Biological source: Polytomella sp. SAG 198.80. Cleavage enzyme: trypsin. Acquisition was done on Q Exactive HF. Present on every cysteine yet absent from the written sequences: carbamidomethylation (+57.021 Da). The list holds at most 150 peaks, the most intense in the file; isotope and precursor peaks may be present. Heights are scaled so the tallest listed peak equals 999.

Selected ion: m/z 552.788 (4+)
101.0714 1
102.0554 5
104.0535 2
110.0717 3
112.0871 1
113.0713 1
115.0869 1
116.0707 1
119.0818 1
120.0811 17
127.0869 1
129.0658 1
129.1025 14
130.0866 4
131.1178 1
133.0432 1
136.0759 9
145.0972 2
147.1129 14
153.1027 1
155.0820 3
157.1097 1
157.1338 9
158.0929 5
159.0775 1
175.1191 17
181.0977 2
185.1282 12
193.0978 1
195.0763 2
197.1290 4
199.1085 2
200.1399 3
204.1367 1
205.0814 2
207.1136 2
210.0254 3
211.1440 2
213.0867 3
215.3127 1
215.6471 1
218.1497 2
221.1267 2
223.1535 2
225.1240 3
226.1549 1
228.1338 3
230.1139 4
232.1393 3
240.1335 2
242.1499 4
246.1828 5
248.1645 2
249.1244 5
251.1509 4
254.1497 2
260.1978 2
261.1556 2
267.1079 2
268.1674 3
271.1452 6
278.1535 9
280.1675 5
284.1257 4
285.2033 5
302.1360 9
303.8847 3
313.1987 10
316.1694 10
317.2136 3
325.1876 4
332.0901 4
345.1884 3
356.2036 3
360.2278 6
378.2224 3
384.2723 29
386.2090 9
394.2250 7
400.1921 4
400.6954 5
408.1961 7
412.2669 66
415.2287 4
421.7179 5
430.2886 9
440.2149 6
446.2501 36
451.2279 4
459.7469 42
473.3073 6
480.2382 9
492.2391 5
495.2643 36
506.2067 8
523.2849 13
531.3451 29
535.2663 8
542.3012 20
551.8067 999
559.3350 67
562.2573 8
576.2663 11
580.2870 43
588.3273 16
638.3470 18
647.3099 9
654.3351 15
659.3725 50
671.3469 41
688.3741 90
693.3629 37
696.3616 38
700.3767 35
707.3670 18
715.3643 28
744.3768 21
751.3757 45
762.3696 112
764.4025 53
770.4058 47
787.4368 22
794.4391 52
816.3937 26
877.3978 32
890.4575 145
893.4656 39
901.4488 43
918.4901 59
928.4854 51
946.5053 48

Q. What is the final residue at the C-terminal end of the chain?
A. Lysine [K].

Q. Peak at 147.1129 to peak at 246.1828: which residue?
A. The two peaks differ by 99.0699; this matches valine (V), residue mass 99.0684.

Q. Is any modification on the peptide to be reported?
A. The answer is no.

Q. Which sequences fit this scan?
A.
1) RGVVFEETQRPGTPMYNVK	99%

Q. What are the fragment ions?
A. 688.3741: b_6 | 559.3350: b_5 | 412.2669: b_4 | 751.3757: y_6 | 901.4488: b_8-NH3 | 459.7469: b_8²⁺ | 671.3469: b_6-NH3 | 696.3616: y_12²⁺ | 384.2723: a_4 | 816.3937: y_14-H2O²⁺ | 542.3012: b_5-NH3 | 120.0811: immonium F | 654.3351: y_5 | 129.1025: y_1-H2O | 147.1129: y_1 | 523.2849: y_4 | 313.1987: b_3 | 136.0759: immonium Y | 506.2067: PMYN internal | 360.2278: y_3 | 285.2033: a_3 | 246.1828: y_2 | 102.0554: immonium E | 280.1675: b_5²⁺ | 400.6954: b_7-NH3²⁺ | 130.0866: y_1-NH3 | 451.2279: b_8-NH3²⁺ | 104.0535: immonium M | 101.0714: immonium Q | 112.0871: immonium R-NH3

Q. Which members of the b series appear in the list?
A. b3, b4, b5, b6 and b8.

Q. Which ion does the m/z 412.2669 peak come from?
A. Ion: b_4. m/z: 412.2669. Corresponds to the first 4 residues (RGVV), charge 1+.